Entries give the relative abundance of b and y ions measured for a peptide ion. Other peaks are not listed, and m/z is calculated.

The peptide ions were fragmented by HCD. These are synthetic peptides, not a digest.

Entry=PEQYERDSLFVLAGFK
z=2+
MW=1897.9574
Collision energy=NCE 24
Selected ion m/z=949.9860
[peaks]
147.113 = 280 y1+
294.181 = 509 y2+
351.203 = 859 y3+
355.161 = 200 b3+
422.240 = 899 y4+
535.324 = 889 y5+
633.293 = 400 b10++
634.392 = 240 y6+
682.828 = 979 b11++
739.370 = 529 b12++
774.888 = 280 b13++
803.399 = 919 b14++
836.938 = 999 y14++
876.933 = 180 b15++
918.395 = 719 b7+
981.577 = 470 y9+
1118.511 = 210 b9+
1265.580 = 280 b10+
1364.648 = 729 b11+
1477.732 = 589 b12+
1548.769 = 430 b13+
1605.791 = 539 b14+
1752.859 = 210 b15+
END

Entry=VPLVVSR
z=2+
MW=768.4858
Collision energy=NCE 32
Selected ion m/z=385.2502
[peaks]
175.119 = 290 y1+
197.128 = 110 b2+
262.151 = 70 y2+
310.213 = 90 b3+
335.716 = 340 y6++
361.219 = 300 y3+
409.281 = 20 b4+
460.288 = 999 y4+
573.372 = 899 y5+
670.425 = 360 y6+
END

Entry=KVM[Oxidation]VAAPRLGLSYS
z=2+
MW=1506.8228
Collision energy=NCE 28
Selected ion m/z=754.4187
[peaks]
106.050 = 11 y1+
228.171 = 271 b2+
269.113 = 130 y2+
356.145 = 33 y3+
375.206 = 217 b3+
435.255 = 11 b8++
474.274 = 217 b4+
520.308 = 22 b10++
545.312 = 196 b5+
576.850 = 98 b11++
616.349 = 250 b6+
620.366 = 250 b12++
640.837 = 65 y12++
690.371 = 43 y13++
701.897 = 337 b13++
795.436 = 43 y7+
869.503 = 22 b8+
892.489 = 880 y8+
963.526 = 662 y9+
982.587 = 22 b9+
1034.563 = 999 y10+
1133.631 = 554 y11+
1152.692 = 33 b11+
1239.724 = 22 b12+
1280.667 = 380 y12+
1379.735 = 119 y13+
END

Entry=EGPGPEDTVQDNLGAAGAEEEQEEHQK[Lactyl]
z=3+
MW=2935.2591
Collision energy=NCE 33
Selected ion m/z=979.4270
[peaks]
110.071 = 73 y1++
187.071 = 41 b2+
284.124 = 88 b3+
341.146 = 81 b4+
438.198 = 72 b5+
564.744 = 76 y8++
567.241 = 72 b6+
629.265 = 110 y9++
664.784 = 120 y10++
682.268 = 57 b7+
693.294 = 183 y11++
728.813 = 199 y12++
742.337 = 280 y5+
764.332 = 92 y13++
783.316 = 94 b8+
792.842 = 135 y14++
849.384 = 43 y15++
870.395 = 192 y6+
882.384 = 219 b9+
906.406 = 77 y16++
963.919 = 47 y17++
999.438 = 286 y7+
1010.443 = 185 b10+
1027.948 = 60 y18++
1125.469 = 80 b11+
1128.007 = 44 y20++
1128.480 = 467 y8+
1185.520 = 76 y21++
1239.512 = 336 b12+
1257.523 = 449 y9+
1295.544 = 31 b25++
1298.568 = 86 y23++
1327.078 = 51 y24++
1328.560 = 249 y10+
1352.596 = 35 b13+
1385.582 = 999 y11+
1409.618 = 44 b14+
1456.619 = 636 y12+
1527.656 = 197 y13+
1584.677 = 517 y14+
1697.761 = 34 y15+
1811.804 = 43 y16+
END

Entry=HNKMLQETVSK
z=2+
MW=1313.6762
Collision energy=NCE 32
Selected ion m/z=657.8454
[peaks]
147.113 = 450 y1+
234.145 = 749 y2+
252.109 = 999 b2+
563.304 = 100 y5+
589.316 = 290 y10++
624.329 = 100 b5+
752.387 = 90 b6+
804.446 = 150 y7+
881.430 = 110 b7+
935.487 = 519 y8+
982.477 = 80 b8+
1063.582 = 589 y9+
1081.546 = 140 b9+
1177.625 = 370 y10+
END

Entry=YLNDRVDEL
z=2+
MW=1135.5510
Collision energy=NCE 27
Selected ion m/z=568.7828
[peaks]
132.102 = 80 y1+
277.155 = 170 b2+
438.714 = 20 b7++
487.251 = 10 y8++
503.235 = 40 b8++
631.341 = 30 y5+
662.326 = 30 b5+
746.368 = 90 y6+
761.394 = 50 b6+
860.411 = 999 y7+
876.421 = 130 b7+
973.495 = 190 y8+
1005.464 = 160 b8+
END

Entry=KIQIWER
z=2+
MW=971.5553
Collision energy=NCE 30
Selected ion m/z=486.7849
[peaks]
175.119 = 140 y1+
242.186 = 80 b2+
304.162 = 30 y2+
370.245 = 50 b3+
422.737 = 20 y6++
483.329 = 30 b4+
490.241 = 200 y3+
603.325 = 290 y4+
731.383 = 999 y5+
798.451 = 20 b6+
844.468 = 519 y6+
END

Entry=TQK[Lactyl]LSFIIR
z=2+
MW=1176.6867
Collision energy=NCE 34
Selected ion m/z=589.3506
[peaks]
175.119 = 454 y1+
230.114 = 320 b2+
288.203 = 131 y2+
401.287 = 89 y3+
430.230 = 248 b3+
548.355 = 118 y4+
635.388 = 709 y5+
748.472 = 767 y6+
890.498 = 25 b7+
948.588 = 999 y7+
END

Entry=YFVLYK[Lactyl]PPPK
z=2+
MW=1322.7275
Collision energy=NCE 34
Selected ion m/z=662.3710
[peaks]
147.113 = 70 y1+
244.166 = 98 y2+
311.139 = 501 b2+
341.218 = 255 y3+
410.207 = 105 b3+
438.271 = 999 y4+
523.292 = 17 b4+
589.318 = 26 b9++
638.387 = 144 y5+
801.451 = 143 y6+
914.535 = 216 y7+
1013.603 = 170 y8+
1160.671 = 27 y9+
END

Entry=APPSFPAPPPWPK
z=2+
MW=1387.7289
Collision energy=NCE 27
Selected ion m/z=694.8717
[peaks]
147.113 = 200 y1+
169.097 = 579 b2+
244.166 = 347 y2+
266.150 = 63 b3+
353.182 = 105 b4+
361.205 = 21 y6++
445.250 = 53 y8++
500.250 = 494 b5+
518.784 = 42 y9++
527.298 = 42 y4+
597.303 = 42 b6+
610.827 = 168 y11++
624.350 = 137 y5+
659.353 = 978 y12++
668.340 = 95 b7+
721.403 = 558 y6+
792.440 = 74 y7+
889.493 = 999 y8+
959.499 = 74 b10+
1036.562 = 116 y9+
1123.594 = 105 y10+
1145.578 = 105 b11+
1220.646 = 862 y11+
END

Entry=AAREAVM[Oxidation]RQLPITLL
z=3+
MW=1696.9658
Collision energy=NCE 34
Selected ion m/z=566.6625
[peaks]
132.102 = 431 y1+
245.186 = 352 y2+
299.183 = 34 b3+
346.234 = 34 y3+
428.225 = 23 b4+
451.237 = 68 b8++
499.262 = 23 b5+
515.267 = 227 b9++
556.370 = 11 y5+
571.809 = 999 b10++
598.331 = 23 b6+
620.335 = 57 b11++
676.877 = 522 b12++
727.401 = 919 b13++
783.943 = 182 b14++
END

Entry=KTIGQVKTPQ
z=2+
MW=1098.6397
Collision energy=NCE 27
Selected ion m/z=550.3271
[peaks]
147.076 = 71 y1+
230.150 = 71 b2+
244.129 = 999 y2+
345.177 = 214 y3+
473.272 = 143 y4+
477.293 = 143 b9++
528.314 = 143 b5+
572.340 = 71 y5+
627.382 = 214 b6+
755.477 = 214 b7+
757.420 = 214 y7+
856.525 = 500 b8+
870.504 = 214 y8+
971.552 = 214 y9+
END

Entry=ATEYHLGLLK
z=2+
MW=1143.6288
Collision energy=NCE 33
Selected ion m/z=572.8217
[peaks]
147.113 = 916 y1+
173.092 = 477 b2+
260.197 = 441 y2+
302.135 = 210 b3+
340.726 = 303 y6++
358.174 = 25 b6++
373.281 = 83 y3+
422.258 = 439 y7++
430.302 = 733 y4+
465.198 = 27 b4+
486.779 = 173 y8++
537.303 = 512 y9++
543.386 = 779 y5+
602.257 = 259 b5+
680.445 = 999 y6+
715.341 = 227 b6+
772.362 = 430 b7+
843.509 = 980 y7+
885.446 = 556 b8+
972.551 = 757 y8+
998.531 = 141 b9+
1073.599 = 124 y9+
END